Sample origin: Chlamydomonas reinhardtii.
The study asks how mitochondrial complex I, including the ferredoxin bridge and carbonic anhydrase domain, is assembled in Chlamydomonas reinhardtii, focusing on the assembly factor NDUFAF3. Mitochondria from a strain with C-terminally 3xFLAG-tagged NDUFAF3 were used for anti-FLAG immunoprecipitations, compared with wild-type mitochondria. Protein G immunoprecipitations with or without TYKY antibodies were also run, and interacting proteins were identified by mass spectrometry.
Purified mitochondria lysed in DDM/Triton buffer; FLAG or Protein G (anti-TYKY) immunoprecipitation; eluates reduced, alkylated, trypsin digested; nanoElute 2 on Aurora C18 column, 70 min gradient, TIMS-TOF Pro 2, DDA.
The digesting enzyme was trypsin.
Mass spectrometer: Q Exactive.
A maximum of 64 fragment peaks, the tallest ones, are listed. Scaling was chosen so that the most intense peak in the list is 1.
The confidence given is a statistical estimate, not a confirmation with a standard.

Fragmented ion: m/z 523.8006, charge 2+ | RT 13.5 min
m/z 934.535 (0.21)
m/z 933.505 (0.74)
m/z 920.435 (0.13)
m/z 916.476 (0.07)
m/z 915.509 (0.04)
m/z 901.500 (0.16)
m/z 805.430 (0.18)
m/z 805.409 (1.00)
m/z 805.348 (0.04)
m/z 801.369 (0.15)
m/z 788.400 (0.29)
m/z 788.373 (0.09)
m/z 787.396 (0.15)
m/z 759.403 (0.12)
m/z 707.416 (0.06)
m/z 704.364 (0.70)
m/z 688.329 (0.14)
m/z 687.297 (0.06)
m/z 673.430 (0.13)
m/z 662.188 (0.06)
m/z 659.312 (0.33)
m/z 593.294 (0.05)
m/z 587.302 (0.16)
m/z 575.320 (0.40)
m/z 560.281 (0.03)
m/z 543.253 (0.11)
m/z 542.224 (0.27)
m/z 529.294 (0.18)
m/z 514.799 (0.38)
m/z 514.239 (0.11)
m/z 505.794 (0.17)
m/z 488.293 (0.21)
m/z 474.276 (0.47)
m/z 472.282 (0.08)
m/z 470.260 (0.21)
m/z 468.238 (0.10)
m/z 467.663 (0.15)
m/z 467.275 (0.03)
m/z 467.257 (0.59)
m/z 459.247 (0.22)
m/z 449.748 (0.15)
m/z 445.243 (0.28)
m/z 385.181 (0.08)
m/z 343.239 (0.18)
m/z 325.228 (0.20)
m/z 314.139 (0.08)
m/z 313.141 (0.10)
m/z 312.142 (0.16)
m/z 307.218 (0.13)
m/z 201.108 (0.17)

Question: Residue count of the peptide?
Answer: Its length is 9 residues.

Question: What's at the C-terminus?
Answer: Residue: lysine (K).

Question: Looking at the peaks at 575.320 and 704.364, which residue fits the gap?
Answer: For a gap of 129.044, the match is glutamate (E), with residue mass 129.043.

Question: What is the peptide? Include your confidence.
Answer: IKTETPMVK (98%)

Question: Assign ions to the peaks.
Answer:
y4 474.28
y5 575.32
y6 704.36
y7 805.41
y8 933.51
y8²⁺ 467.26
b3 343.24
b4 472.28
y7-H2O 787.40
y7-NH3 788.37
y8-H2O 915.51
y8-NH3 916.48
b3-H2O 325.23
precursor-H2O²⁺ 514.80

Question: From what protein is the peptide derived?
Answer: Uncharacterized protein (CHLRE_12g535950v5, A8IVJ7), residues 121 to 129 (other genes whose proteins hold it: 1).

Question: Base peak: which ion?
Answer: The peak at m/z 805.409 belongs to y7, i.e. the last 7 residues (TETPMVK), charge 1+.